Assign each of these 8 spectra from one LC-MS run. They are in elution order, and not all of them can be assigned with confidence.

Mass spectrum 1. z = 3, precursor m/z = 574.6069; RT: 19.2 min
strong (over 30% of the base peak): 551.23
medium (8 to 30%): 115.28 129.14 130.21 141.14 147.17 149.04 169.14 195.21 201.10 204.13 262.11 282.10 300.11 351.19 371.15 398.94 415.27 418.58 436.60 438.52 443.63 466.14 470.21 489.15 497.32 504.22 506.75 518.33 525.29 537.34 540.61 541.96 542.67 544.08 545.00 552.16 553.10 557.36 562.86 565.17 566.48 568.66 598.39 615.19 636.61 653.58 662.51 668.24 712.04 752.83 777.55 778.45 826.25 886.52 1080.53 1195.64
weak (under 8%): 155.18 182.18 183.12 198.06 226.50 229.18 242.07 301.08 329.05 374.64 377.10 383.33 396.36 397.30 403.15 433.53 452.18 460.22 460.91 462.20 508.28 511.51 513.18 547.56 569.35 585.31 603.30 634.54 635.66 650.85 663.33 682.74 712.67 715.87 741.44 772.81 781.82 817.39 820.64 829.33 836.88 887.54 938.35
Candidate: APMVKN[+0.9840]GHGPEHDFGK
Confidence: firm, 98%
What each peak is:
| m/z | ion |
|---|---|
| 147.17 | y1 |
| 204.13 | y2 |
| 351.19 | y3 |
| 466.14 | y4 |
| 603.30 | y5 |
| 829.33 | y7 |
| 415.27 | y7++ |
| 886.52 | y8 |
| 443.63 | y8++ |
| 1080.53 | y10 |
| 540.61 | y10++ |
| 1195.64 | y11 |
| 598.39 | y11++ |
| 662.51 | y12++ |
| 712.04 | y13++ |
| 777.55 | y14++ |
| 826.25 | y15++ |
| 169.14 | b2 |
| 300.11 | b3 |
| 418.58 | b8++ |
| 129.14 | y1-H2O |
| 585.31 | y5-H2O |
| 282.10 | b3-H2O |
| 141.14 | a2 |
| 551.23 | y15+++ or b11-H2O++ |
| 568.66 | precursor-H2O+++ |
| 887.54 | y8 isotope |

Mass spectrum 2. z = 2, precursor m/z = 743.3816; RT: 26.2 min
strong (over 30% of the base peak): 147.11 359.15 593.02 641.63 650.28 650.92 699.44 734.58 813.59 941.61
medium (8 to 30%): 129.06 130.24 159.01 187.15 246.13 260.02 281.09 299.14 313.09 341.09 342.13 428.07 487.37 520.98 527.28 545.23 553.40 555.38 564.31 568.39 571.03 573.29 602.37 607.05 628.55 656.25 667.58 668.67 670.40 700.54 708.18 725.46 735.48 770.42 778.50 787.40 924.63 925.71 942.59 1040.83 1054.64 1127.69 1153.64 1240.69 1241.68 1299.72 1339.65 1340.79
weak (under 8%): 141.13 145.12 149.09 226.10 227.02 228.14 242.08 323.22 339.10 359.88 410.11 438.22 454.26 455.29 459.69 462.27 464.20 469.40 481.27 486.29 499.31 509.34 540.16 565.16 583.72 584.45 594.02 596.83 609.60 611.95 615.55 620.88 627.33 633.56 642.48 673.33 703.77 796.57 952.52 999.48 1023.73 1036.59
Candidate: ADN[+0.9840]GSVQNPDKIVK
Confidence: firm, 98%
What each peak is:
| m/z | ion |
|---|---|
| 147.11 | y1 |
| 246.13 | y2 |
| 487.37 | y4 |
| 602.37 | y5 |
| 699.44 | y6 |
| 813.59 | y7 |
| 941.61 | y8 |
| 520.98 | y9++ |
| 1127.69 | y10 |
| 593.02 | y11++ |
| 1299.72 | y12 |
| 650.28 | y12++ |
| 708.18 | y13++ |
| 187.15 | b2 |
| 359.15 | b4 |
| 545.23 | b6 |
| 673.33 | b7 |
| 787.40 | b8 |
| 999.48 | b10 |
| 1240.69 | b12 |
| 1339.65 | b13 |
| 670.40 | b13++ |
| 129.06 | y1-H2O |
| 469.40 | y4-H2O |
| 584.45 | y5-H2O |
| 796.57 | y7-NH3 |
| 341.09 | b4-H2O |
| 428.07 | b5-H2O |
| 527.28 | b6-H2O |
| 656.25 | b7-NH3 |
| 770.42 | b8-NH3 |
| 159.01 | a2 |
| 564.31 | y10++ or b11++ |
| 734.58 | precursor-H2O++ |
| 700.54 | y6 isotope |
| 942.59 | y8 isotope |
| 1241.68 | b12 isotope |
| 1340.79 | b13 isotope |

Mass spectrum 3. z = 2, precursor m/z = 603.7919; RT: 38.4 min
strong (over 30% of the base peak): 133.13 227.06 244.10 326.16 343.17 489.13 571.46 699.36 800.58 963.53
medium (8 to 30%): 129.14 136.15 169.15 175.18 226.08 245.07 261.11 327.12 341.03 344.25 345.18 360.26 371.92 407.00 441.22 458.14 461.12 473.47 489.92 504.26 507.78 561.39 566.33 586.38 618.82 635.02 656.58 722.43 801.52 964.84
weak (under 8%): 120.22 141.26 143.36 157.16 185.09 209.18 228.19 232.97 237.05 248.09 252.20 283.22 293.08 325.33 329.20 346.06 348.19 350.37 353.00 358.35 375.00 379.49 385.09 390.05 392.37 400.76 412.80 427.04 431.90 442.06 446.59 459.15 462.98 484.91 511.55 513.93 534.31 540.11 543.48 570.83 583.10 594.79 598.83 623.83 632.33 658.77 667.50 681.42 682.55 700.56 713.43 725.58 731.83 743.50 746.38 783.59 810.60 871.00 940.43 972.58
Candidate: N[+0.9840]QYTQIDPAR
Confidence: fair, 80%
Runners-up: NQ[+0.9840]YTQIDPAR - speculative, 15%
What each peak is, assuming the first:
| m/z | ion |
|---|---|
| 175.18 | y1 |
| 343.17 | y3 |
| 458.14 | y4 |
| 571.46 | y5 |
| 699.36 | y6 |
| 800.58 | y7 |
| 963.53 | y8 |
| 244.10 | b2 |
| 407.00 | b3 |
| 157.16 | y1-H2O |
| 326.16 | y3-NH3 |
| 441.22 | y4-NH3 |
| 681.42 | y6-H2O |
| 226.08 | b2-H2O |
| 227.06 | b2-NH3 |
| 390.05 | b3-NH3 |
| 136.15 | immonium Y |
| 459.15 | y4 isotope |
| 801.52 | y7 isotope |

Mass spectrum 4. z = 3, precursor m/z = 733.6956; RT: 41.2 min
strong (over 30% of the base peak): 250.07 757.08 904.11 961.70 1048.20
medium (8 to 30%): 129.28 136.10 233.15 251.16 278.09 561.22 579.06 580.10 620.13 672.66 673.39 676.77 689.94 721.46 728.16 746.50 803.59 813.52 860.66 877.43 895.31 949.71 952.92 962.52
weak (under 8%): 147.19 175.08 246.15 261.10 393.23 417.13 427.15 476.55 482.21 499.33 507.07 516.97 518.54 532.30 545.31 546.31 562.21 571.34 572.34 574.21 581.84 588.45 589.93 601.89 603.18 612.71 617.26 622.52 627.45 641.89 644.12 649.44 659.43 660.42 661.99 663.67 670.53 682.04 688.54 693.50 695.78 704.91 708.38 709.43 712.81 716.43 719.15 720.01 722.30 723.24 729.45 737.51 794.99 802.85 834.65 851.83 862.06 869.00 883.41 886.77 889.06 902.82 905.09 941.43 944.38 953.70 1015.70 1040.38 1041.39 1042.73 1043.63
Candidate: NYDSN[+0.9840]NFSDLKQINKGNVK
Confidence: speculative, 30%
Runners-up: NYDSNN[+0.9840]FSDLKQINKGNVK - speculative, 30%; NYDSNNFSDLKQIN[+0.9840]KGNVK - speculative, 20%; NYDSNNFSDLKQ[+0.9840]INKGNVK - speculative, 10%
What each peak is, assuming the first:
| m/z | ion |
|---|---|
| 147.19 | y1 |
| 246.15 | y2 |
| 545.31 | y5 |
| 659.43 | y6 |
| 672.66 | y12++ |
| 860.66 | y15++ |
| 904.11 | y16++ |
| 961.70 | y17++ |
| 278.09 | b2 |
| 393.23 | b3 |
| 250.07 | a2 |
| 136.10 | immonium Y |

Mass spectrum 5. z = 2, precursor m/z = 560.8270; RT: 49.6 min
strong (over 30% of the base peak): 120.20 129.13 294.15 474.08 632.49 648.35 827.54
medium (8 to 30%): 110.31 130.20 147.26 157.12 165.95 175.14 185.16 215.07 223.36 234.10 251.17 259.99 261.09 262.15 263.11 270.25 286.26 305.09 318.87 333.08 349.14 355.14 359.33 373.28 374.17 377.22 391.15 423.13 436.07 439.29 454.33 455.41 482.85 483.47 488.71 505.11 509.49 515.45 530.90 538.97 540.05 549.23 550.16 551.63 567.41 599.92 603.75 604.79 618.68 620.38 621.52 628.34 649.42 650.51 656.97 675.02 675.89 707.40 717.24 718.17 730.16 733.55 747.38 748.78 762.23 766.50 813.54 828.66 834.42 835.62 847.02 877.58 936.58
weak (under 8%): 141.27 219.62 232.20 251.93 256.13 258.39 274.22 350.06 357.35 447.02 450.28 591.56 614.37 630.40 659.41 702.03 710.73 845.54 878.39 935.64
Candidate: [+43.0058]-LHPATLAINK
Confidence: good, 85%
What each peak is:
| m/z | ion |
|---|---|
| 147.26 | y1 |
| 659.41 | y6 |
| 827.54 | y8 |
| 157.12 | b1 |
| 294.15 | b2 |
| 391.15 | b3 |
| 747.38 | b7 |
| 474.08 | y9-H2O++ |
| 373.28 | b3-H2O |
| 129.13 | a1 |
| 828.66 | y8 isotope |

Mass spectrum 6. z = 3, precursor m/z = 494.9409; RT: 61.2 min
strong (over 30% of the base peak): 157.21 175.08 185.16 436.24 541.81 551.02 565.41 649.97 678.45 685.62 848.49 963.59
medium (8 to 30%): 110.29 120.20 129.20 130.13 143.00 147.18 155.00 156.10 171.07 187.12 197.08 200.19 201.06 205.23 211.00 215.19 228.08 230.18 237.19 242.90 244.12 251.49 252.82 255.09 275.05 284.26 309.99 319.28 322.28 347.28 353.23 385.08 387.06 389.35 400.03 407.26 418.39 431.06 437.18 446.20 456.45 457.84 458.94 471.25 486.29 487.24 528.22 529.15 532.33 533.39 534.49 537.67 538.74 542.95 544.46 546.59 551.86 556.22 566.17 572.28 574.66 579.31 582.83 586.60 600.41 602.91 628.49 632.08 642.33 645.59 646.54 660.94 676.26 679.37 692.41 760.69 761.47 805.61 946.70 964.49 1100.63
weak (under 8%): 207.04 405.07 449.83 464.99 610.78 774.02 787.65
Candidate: LAVVHN[+0.9840]GIIENFR
Confidence: firm, 99%
What each peak is:
| m/z | ion |
|---|---|
| 175.08 | y1 |
| 322.28 | y2 |
| 436.24 | y3 |
| 565.41 | y4 |
| 678.45 | y5 |
| 848.49 | y7 |
| 963.59 | y8 |
| 1100.63 | y9 |
| 551.02 | y9++ |
| 600.41 | y10++ |
| 649.97 | y11++ |
| 685.62 | y12++ |
| 185.16 | b2 |
| 284.26 | b3 |
| 692.41 | b7 |
| 805.61 | b8 |
| 787.65 | b8-H2O |
| 157.21 | a2 |
| 110.29 | immonium H |
| 120.20 | immonium F |
| 437.18 | y3 isotope |
| 679.37 | y5 isotope |
| 964.49 | y8 isotope |

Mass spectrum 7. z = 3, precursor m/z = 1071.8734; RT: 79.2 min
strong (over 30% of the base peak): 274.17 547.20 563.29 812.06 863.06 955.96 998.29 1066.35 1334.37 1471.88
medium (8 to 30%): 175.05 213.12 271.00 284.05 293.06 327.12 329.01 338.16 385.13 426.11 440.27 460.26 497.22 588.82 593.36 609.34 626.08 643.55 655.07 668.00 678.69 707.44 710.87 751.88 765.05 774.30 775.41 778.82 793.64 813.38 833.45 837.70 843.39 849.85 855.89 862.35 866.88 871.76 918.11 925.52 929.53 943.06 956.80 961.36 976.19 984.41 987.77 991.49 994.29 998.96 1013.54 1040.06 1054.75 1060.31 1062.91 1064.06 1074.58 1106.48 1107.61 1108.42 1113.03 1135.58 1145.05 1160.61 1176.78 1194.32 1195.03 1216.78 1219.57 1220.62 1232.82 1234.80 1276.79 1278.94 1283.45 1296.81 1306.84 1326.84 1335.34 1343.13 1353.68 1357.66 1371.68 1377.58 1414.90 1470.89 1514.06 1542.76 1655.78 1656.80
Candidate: YAN[+0.9840]GRPVEVTQIVLSTQHLDESLDSADVR
Confidence: firm, 98%
What each peak is:
| m/z | ion |
|---|---|
| 175.05 | y1 |
| 274.17 | y2 |
| 460.26 | y4 |
| 547.20 | y5 |
| 862.35 | y8 |
| 991.49 | y9 |
| 1106.48 | y10 |
| 1219.57 | y11 |
| 793.64 | y14++ |
| 943.06 | y17++ |
| 955.96 | y26+++ |
| 563.29 | b5 |
| 1216.78 | b11 |
| 929.53 | b17++ |
| 998.29 | b18++ |
| 1176.78 | b21++ |
| 1276.79 | b23++ |
| 1334.37 | b24++ |
| 1377.58 | b25++ |
| 1470.89 | b27++ |
| 1054.75 | b19++ or y19-H2O++ |
| 1107.61 | y10 isotope |

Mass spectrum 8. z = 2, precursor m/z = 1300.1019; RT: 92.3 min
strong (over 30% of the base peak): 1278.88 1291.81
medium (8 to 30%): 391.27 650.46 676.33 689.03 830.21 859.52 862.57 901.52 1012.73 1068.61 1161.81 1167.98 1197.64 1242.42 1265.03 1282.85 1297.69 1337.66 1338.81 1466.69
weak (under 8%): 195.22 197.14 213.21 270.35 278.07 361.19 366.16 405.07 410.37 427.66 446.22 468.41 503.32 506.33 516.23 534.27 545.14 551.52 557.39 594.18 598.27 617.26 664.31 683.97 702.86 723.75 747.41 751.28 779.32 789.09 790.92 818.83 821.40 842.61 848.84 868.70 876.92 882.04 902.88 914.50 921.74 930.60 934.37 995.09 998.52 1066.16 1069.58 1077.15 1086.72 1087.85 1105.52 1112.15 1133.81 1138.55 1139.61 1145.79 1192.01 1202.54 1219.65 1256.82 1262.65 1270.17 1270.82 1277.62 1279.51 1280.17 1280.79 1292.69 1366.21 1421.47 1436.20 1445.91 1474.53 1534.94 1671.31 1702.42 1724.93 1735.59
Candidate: [+43.0058]-YALGEGIEKEEGPDFAAEVASMSR
Confidence: good, 85%
What each peak is:
| m/z | ion |
|---|---|
| 650.46 | y6 |
| 779.32 | y7 |
| 1068.61 | y10 |
| 1280.79 | y12 |
| 1337.66 | y13 |
| 1466.69 | y14 |
| 862.57 | y16++ |
| 1161.81 | y22++ |
| 391.27 | b3 |
| 747.41 | b7 |
| 534.27 | y5-NH3 |
| 1069.58 | y10 isotope |
| 1338.81 | y13 isotope |

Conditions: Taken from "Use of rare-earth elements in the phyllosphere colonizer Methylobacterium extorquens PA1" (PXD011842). The biological material was derived from Methylorubrum extorquens PA1. Recorded for this sample: strain: PA1; material: bacterial cells. The protease here was trypsin. The mass spectrometer used was Orbitrap Fusion, with HCD as the fragmentation method. The fragment scans are low resolution (about ±0.5 m/z).